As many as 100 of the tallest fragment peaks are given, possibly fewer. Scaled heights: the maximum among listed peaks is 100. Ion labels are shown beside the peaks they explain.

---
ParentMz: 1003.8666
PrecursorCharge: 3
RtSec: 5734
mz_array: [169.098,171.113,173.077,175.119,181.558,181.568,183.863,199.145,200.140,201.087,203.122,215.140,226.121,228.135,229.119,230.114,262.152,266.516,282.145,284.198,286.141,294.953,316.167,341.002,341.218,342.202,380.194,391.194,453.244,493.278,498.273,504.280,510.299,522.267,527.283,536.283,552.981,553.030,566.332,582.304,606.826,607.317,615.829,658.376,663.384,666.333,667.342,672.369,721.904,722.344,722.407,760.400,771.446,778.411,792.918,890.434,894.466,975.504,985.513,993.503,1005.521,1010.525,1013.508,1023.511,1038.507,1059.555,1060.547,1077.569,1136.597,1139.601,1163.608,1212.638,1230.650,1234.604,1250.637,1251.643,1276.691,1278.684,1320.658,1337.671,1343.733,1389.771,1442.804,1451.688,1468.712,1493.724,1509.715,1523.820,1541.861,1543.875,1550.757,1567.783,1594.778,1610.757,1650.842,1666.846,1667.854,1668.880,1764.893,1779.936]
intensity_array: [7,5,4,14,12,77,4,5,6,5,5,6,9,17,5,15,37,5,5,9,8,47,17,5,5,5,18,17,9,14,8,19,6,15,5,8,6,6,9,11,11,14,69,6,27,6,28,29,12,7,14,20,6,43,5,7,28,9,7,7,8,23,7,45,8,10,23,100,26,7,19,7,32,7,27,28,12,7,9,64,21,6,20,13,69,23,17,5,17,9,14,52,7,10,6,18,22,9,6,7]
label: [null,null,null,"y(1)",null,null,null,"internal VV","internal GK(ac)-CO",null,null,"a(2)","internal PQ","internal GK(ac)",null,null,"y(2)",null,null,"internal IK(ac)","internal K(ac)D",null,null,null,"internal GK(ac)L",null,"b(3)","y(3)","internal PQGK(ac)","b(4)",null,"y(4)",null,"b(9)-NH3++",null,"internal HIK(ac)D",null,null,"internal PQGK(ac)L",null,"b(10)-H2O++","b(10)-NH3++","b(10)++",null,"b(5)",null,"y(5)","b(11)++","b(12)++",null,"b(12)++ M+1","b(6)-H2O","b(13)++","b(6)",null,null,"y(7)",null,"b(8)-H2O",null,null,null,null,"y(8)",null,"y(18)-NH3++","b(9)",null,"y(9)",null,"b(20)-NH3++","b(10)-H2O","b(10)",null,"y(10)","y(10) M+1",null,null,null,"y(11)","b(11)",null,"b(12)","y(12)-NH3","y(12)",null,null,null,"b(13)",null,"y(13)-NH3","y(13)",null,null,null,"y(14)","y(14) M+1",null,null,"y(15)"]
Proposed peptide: ELHIK(ac)DPQGK(ac)LVVMSNLENLYLESR (probable, 90%)
Error: +4.6 ppm | Matched intensity: 64% | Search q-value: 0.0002 | Neutral mass: 3008.578 Da | Residues whose order the peaks leave open: E1-H3, P7-G9, N19-L20

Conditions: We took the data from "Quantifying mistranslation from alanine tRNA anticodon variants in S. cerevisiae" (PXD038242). The biological source of the sample is Saccharomyces cerevisiae. Conditions of this sample: material: cells; medium: medium lacking leucine and uracil. Enzyme used for proteolysis: trypsin. The peptide ions were fragmented by HCD; the mass spectrometer was Orbitrap Eclipse.